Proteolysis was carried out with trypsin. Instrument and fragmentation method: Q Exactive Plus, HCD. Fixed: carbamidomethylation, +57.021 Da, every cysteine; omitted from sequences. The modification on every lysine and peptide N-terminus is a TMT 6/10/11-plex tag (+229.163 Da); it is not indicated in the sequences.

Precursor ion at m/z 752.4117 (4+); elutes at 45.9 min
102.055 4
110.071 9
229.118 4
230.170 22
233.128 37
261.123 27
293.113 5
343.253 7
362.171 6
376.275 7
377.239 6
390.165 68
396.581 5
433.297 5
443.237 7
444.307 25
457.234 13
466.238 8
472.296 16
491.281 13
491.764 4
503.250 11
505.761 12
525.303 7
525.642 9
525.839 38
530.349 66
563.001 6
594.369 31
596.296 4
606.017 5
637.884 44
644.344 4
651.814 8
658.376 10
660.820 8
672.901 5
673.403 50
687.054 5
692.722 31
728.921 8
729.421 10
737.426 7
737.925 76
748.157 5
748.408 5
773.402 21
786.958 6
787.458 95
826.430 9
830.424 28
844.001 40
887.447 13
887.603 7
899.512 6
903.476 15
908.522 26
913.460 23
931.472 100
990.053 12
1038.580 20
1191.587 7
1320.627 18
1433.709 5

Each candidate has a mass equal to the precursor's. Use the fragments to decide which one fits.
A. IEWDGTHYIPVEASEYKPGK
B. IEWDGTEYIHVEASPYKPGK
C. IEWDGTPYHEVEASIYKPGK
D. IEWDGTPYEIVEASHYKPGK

IEWDGTPYEIVEASHYKPGK, candidate D. Matching b and y ions: 15 for A, 15 for B, 19 for C and 30 for D.

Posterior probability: 99%
Identified fragments:
102.055  immonium E
110.071  immonium H
229.118  internal VE
230.170  cleaved tag
233.128  internal PY-CO
261.123  internal PY
293.113  internal YE
343.253  b1
362.171  internal TPY
376.275  y1
390.165  internal PYE
396.581  y6+++
433.297  y2
444.307  y4++
472.296  b2
503.250  internal PYEI
525.303  y10+++
525.642  y10+++ isotope
525.839  y5++
530.349  y3
563.001  y11+++
594.369  y6++
606.017  y12+++
637.884  y7++
658.376  b3
673.403  y8++
692.722  y14+++
728.921  y9-H2O++
729.421  y9-H2O++ isotope
737.925  y9++
748.157  prec-NH3++++
748.408  prec-NH3++++ isotope
773.402  b4
787.458  y10++
826.430  b17+++
830.424  b5
844.001  y11++
887.603  y4
899.512  y12-H2O++
903.476  a6
908.522  y12++
913.460  b6-H2O
931.472  b6
990.053  y13++
1038.580  y14++
1191.587  b8
1320.627  b9
1433.709  b10